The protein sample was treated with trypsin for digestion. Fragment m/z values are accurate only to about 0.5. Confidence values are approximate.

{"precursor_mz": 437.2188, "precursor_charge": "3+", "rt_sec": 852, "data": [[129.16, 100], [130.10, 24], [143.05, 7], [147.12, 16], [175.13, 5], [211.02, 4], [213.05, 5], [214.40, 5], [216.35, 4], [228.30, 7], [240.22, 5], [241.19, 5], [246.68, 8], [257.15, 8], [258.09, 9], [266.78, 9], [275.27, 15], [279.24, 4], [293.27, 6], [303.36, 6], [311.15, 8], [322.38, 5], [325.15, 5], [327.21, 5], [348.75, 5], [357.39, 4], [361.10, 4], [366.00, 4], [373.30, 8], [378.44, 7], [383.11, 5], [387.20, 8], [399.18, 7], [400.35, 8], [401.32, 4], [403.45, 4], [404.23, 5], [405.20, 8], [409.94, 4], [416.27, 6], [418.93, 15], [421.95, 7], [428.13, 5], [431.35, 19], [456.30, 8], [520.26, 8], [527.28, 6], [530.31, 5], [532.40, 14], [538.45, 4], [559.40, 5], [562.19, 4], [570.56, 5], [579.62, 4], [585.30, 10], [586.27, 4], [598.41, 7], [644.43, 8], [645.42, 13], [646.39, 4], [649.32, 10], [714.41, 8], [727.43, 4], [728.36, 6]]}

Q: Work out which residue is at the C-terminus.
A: Lysine, written K.

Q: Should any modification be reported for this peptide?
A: Affirmative: oxidation on M2.

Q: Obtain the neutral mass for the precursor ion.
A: The calculation (m/z − 1.00728) × 3 returns 1308.635 Da.

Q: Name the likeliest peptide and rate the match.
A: SM(+15.99)REEETGVKK (confident, 99%)

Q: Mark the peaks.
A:
y1: 147.12
y2: 275.27
y4: 431.35
y5: 532.40
y5^2+: 266.78
b4: 520.26
b5: 649.32
b5^2+: 325.15
y1-H2O: 129.16
b3-H2O: 373.30

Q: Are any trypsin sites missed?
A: 2, namely after R3 and K10.

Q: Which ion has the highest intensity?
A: Ion y1-H2O is the peak at m/z 129.16: the last residue (K), charge 1+ after loss of water.